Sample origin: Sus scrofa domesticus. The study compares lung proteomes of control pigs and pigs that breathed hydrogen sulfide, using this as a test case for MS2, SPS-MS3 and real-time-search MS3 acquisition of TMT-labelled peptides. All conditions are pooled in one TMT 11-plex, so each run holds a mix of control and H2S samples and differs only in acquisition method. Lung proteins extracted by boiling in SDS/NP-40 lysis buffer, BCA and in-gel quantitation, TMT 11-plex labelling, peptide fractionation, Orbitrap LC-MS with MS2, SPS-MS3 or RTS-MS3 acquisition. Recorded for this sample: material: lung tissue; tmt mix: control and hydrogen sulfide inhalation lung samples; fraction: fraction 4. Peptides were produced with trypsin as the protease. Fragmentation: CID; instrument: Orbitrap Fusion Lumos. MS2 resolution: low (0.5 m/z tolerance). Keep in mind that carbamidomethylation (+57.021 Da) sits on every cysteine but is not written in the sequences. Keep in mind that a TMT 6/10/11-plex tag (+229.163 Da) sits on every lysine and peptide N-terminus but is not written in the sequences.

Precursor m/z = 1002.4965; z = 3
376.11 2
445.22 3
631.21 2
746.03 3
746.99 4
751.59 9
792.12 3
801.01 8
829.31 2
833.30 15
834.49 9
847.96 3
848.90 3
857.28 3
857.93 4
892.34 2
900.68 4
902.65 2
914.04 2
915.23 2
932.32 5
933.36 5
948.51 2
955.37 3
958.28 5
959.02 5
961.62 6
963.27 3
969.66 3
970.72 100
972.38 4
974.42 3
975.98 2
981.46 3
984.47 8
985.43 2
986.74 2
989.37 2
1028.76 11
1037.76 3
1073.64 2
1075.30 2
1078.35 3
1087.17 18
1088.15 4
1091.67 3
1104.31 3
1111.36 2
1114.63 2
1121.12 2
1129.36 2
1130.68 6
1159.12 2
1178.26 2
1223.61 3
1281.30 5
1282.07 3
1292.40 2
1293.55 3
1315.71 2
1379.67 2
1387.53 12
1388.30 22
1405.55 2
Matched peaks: 445.22 [y4], 631.21 [y5 +W], 833.30 [y7 +SD], 932.32 [y8 +V], 1292.40 [y12], 1405.55 [y13 +I], 751.59 [b11^2+], 801.01 [b12^2+ +V], 1087.17 [b18^2+], 1130.68 [b19^2+ +S], 981.46 [b7-18], 1028.76 [b17-18^2+], 1387.53 [b23^2+ or y13-18], 834.49 [y7 isotope]
Interpretation: LVTDQNVSDNWVIDSSAVSDWNVGR
How sure: 90%
Also possible: none in contention
Modifications: only the fixed ones; Elemental formula: C127[13C]4H202N35[15N]O45; Calculated mass: 3004.4729 Da; Precursor error: -1.7 ppm; Backbone bonds with an ion: 8 of 24; Protein's organism: Sus scrofa; Measured neutral mass: 3004.468 Da